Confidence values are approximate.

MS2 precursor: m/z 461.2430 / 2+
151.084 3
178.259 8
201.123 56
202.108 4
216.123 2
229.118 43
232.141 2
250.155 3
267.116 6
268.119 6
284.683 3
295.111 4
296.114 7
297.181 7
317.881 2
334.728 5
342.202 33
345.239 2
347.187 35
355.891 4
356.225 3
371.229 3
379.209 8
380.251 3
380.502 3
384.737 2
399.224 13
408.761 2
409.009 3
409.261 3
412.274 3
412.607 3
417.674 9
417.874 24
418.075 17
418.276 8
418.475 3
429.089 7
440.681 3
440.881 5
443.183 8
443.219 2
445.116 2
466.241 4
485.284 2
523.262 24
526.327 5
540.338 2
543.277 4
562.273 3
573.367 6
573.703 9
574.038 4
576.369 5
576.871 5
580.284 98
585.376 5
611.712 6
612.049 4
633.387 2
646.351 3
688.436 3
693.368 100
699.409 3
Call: DIIGGSFGR
ID confidence: 0.99
Modifications: none
Molecular formula: C40H64N12O13
Calculated mass: 920.4716 Da
Protein: Cytoplasmic dynein 2 heavy chain 1 (DYNC2H1, Q8NCM8)
Residues: 253-261
Protein's organism: Homo sapiens
Residues the ladder does not order: D1-I2, G8-R9
Peak identities:
151.084 3 ?
178.259 8 ?
201.123 56 a2
202.108 4 ?
216.123 2 ?
229.118 43 b2
232.141 2 y2
250.155 3 ?
267.116 6 ?
268.119 6 ?
284.683 3 ?
295.111 4 ?
296.114 7 ?
297.181 7 ?
317.881 2 ?
334.728 5 ?
342.202 33 b3
345.239 2 ?
347.187 35 y7(2+)
355.891 4 ?
356.225 3 ?
371.229 3 a4
379.209 8 y3
380.251 3 ?
380.502 3 ?
384.737 2 ?
399.224 13 b4
408.761 2 ?
409.009 3 ?
409.261 3 ?
412.274 3 ?
412.607 3 ?
417.674 9 ?
417.874 24 ?
418.075 17 ?
418.276 8 ?
418.475 3 ?
429.089 7 ?
440.681 3 ?
440.881 5 ?
443.183 8 ?
443.219 2 ?
445.116 2 ?
466.241 4 y4
485.284 2 ?
523.262 24 y5
526.327 5 ?
540.338 2 ?
543.277 4 b6
562.273 3 y6-H2O
573.367 6 ?
573.703 9 ?
574.038 4 ?
576.369 5 ?
576.871 5 ?
580.284 98 y6
585.376 5 ?
611.712 6 ?
612.049 4 ?
633.387 2 ?
646.351 3 ?
688.436 3 ?
693.368 100 y7
699.409 3 ?

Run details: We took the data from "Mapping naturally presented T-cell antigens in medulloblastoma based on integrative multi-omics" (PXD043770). Sample: Homo sapiens. Experimental condition: material: brain tumor tissue; clinical group: medulloblastoma; extract: HLA class I immunoprecipitation (W6/32). Take into account that no protease digestion was applied to these peptides. The measurements used Orbitrap Fusion Lumos as the mass spectrometer and CID for fragmentation.